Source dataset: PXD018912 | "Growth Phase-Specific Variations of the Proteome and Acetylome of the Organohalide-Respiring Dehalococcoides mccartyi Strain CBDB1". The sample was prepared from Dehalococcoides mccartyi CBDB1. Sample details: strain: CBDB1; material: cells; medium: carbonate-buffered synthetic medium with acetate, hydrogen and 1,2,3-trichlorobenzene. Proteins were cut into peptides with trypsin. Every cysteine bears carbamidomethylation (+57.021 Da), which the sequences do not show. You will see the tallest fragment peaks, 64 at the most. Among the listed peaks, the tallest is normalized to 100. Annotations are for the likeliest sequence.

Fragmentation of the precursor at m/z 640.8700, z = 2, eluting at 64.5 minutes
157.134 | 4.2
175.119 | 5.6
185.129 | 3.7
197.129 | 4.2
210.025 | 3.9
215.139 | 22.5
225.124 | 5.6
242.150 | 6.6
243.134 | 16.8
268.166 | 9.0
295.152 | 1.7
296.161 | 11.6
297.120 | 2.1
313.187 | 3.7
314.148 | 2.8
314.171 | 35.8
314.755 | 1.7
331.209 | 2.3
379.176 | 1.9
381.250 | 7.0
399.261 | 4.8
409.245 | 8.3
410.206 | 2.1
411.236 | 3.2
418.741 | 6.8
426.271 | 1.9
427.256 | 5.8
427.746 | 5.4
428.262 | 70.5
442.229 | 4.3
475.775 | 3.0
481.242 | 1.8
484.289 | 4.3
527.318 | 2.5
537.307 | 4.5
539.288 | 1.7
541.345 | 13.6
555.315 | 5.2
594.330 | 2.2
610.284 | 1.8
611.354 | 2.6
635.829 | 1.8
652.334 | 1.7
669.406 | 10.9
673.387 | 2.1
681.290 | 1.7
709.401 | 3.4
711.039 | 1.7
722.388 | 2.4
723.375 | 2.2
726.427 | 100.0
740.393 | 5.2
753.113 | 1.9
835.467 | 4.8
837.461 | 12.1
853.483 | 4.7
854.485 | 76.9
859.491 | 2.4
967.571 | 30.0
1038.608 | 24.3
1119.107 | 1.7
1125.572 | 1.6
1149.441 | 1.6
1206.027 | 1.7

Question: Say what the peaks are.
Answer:
  175.119 y1
  331.209 y3
  428.262 y4
  541.345 y5
  669.406 y6
  726.427 y7
  854.485 y8
  427.746 y8^2
  967.571 y9
  484.289 y9^2
  1038.608 y10
  243.134 b2
  314.171 b3
  427.256 b4
  555.315 b5
  740.393 b7
  853.483 b8
  411.236 y4-NH3
  709.401 y7-NH3
  837.461 y8-NH3
  475.775 y9-NH3^2
  225.124 b2-H2O
  296.161 b3-H2O
  409.245 b4-H2O
  537.307 b5-H2O
  594.330 b6-H2O
  722.388 b7-H2O
  723.375 b7-NH3
  835.467 b8-H2O
  215.139 a2
  399.261 a4
  527.318 a5
  157.134 int LA-CO
  185.129 int LA
  242.150 int LQ
  268.166 int IPG
  313.187 int ALQ
  314.148 int QGQ
  426.271 int LALQ

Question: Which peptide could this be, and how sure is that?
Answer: ELALQGQIPGVR (confidence 99%)